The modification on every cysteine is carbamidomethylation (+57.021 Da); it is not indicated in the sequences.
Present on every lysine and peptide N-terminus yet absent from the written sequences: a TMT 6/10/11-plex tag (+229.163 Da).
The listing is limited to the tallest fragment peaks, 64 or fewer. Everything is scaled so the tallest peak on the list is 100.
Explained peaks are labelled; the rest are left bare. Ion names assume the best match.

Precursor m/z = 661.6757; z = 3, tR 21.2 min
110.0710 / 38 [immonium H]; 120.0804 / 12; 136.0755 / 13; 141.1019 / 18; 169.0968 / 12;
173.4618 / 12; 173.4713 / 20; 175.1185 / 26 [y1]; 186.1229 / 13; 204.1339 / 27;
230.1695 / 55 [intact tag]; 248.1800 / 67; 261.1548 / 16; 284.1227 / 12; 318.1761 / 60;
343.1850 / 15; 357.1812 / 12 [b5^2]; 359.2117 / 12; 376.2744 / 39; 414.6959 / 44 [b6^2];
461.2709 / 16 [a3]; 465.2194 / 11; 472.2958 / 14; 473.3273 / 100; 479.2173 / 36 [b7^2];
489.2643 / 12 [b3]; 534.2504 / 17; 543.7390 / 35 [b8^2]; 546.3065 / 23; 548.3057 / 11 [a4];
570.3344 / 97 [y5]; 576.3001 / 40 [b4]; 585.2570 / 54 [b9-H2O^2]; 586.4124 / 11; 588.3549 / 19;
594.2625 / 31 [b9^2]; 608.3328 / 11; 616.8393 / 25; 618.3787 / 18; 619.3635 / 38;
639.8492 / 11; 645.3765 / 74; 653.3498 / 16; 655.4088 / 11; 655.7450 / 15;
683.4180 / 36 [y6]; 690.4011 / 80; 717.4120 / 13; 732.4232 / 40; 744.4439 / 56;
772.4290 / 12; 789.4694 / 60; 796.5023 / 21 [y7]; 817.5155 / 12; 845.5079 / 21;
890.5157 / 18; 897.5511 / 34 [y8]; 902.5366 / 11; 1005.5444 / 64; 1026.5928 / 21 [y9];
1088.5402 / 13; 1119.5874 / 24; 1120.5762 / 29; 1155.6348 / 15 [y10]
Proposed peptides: {"AGMSHDEETLIPNIAR": 0.99}
Mods: only the fixed ones; Formula: C81[13C]4H140N23[15N]O28S; Explained intensity: 34%; Cleavages seen: 10 of 15; Taxon: Chaetomium thermophilum

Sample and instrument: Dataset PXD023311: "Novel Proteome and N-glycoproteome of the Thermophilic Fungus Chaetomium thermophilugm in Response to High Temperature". The sample was obtained from Thermochaetoides thermophila. Recorded for this sample: strain: CGMCC 3.17990; material: mycelium; medium: CCM medium; time: 3 days growth; temperature: 30, 50 and 55 °C mixed in one TMT set; fraction: 11. Enzyme used for proteolysis: trypsin. Mass spectrometer: Q Exactive Plus. Fragmentation method: HCD.